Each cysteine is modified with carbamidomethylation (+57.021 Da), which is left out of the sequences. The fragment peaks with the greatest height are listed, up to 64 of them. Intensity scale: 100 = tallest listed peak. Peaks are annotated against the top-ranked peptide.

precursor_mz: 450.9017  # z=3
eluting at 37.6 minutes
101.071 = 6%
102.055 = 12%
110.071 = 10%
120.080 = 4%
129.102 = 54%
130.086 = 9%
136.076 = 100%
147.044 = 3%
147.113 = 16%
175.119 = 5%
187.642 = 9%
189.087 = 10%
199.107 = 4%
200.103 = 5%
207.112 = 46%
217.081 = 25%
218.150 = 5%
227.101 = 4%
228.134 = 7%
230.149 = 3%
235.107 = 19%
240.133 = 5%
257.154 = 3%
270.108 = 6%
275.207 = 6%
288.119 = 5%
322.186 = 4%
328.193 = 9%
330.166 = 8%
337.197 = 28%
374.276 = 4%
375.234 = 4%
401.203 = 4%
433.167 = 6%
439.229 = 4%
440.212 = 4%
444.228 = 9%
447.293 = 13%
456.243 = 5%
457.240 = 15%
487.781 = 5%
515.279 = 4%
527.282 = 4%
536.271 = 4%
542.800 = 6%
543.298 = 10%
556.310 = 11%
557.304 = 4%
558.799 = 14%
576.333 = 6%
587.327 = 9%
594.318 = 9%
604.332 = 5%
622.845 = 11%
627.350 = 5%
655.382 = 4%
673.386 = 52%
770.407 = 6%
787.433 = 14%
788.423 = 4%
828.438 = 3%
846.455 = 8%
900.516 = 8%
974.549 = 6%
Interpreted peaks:
y1: 147.11
y2: 218.15
y4: 447.29
y5: 576.33
y6: 673.39
y6²⁺: 337.20
y7: 787.43
y8: 900.52
y9²⁺: 515.28
y10²⁺: 558.80
y11²⁺: 594.32
b2: 235.11
y1-H2O: 129.10
y1-NH3: 130.09
y6-H2O: 655.38
y6-H2O²⁺: 328.19
y7-NH3: 770.41
b4-H2O: 433.17
a2: 207.11
int. SE-CO: 189.09
int. PE-CO: 199.11
int. SE: 217.08
int. PE: 227.10
int. LN: 228.13
int. TK: 230.15
int. ASE-H2O: 270.11
int. ASE: 288.12
int. SEL: 330.17
int. ASEL: 401.20
int. PETK: 456.24
int. PETKA: 527.28
imm E: 102.06
imm Y: 136.08
Top candidate: YASELNPETKAK (0.99)
Formula: C59H95N15O21; Calculated monoisotopic mass: 1349.6827 Da; Precursor error: +0.4 ppm; Explained intensity: 73%; Precursor neutral mass: 1349.683 Da; Residues whose order the peaks leave open: T9-K10

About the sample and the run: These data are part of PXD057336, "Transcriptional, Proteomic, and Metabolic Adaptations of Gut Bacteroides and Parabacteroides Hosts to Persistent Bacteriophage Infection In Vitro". Protease: trypsin. How were the spectra acquired? On Orbitrap Exploris 480, using HCD.